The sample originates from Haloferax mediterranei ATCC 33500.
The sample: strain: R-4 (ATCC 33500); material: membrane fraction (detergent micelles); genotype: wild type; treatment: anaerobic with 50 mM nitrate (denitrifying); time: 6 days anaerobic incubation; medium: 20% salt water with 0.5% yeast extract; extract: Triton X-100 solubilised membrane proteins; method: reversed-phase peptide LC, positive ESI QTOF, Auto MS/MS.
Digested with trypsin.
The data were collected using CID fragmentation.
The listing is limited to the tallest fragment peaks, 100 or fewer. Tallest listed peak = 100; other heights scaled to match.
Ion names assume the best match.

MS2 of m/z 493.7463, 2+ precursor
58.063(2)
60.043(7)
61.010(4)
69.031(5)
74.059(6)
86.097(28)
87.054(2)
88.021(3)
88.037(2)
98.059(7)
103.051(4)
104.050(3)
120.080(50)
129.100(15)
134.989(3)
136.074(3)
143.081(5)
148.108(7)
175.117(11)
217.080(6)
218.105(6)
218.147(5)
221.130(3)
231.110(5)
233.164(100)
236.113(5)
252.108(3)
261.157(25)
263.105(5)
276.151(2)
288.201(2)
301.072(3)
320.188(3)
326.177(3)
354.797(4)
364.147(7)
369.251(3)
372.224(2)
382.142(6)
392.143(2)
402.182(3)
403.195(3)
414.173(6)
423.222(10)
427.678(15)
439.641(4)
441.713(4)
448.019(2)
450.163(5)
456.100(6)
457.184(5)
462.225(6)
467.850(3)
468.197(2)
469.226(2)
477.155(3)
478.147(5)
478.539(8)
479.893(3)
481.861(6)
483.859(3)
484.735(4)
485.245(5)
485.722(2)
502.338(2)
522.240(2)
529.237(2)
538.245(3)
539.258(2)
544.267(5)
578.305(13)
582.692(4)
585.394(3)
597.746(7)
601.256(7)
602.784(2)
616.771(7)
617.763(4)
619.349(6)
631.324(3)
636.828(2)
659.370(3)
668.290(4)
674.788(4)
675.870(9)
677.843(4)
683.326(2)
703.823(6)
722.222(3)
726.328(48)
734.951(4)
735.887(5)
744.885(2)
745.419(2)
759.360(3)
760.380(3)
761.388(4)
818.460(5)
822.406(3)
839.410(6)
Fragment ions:
276.151 → y2 +EK
423.222 → y3 +F
538.245 → y4 +D
726.328 → y6 +ST
839.410 → y7 +I
261.157 → b2 +FI
129.100 → y1-H2O
233.164 → a2
484.735 → precursor-H2O++
217.080 → int. TD
364.147 → int. TDF
392.143 → int. DFE
60.043 → Imm-S
74.059 → Imm-T
86.097 → Imm-L/I
88.037 → Imm-D
120.080 → Imm-F
Peptide candidates:
  FISTDFEK | highly likely, 95%
Modified residues: none
Formula: C46H67N9O15
Calculated mass: 985.4757 Da
Cleavages seen: 5 of 7
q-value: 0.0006
Protein: Peptide chain release factor subunit 1 (erf1, I3R1D6)
Position in protein: 386-393
Species: Haloferax mediterranei
Observed mass: 985.478 Da
Residues whose order the peaks leave open: S3-T4, E7-K8